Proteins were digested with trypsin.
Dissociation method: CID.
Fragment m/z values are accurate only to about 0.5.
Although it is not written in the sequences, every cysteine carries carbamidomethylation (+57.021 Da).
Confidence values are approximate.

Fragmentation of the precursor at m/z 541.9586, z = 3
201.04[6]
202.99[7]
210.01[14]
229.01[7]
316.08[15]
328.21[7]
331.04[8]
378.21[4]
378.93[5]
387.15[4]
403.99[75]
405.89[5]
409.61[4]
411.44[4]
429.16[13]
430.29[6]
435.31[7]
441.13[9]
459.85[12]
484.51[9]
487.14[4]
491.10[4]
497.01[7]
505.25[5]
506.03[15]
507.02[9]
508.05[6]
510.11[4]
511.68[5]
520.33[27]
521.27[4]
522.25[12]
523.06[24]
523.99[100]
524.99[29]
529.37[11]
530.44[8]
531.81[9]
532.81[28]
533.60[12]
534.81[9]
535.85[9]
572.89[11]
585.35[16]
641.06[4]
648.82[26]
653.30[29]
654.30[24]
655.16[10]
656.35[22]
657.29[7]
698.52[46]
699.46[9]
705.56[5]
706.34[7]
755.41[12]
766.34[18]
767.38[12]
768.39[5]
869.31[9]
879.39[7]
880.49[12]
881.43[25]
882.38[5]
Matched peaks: [(585.35, "y5"), (656.35, "y6"), (755.41, "y7"), (378.21, "y7^2+"), (459.85, "y8^2+"), (648.82, "y12^2+"), (698.52, "y13^2+"), (229.01, "b2"), (328.21, "b3"), (706.34, "b7"), (869.31, "b8"), (435.31, "b8^2+"), (520.33, "b10^2+"), (201.04, "a2"), (657.29, "y6 13C")]
Peptide call: DLVGSAYYVAPEVLK (fairly confident)
Formula: C76H118N16O23; Theoretical neutral mass: 1622.8556 Da; Precursor error: -1.0 ppm; Explained intensity: 24%; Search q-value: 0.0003; Precursor neutral mass: 1622.854 Da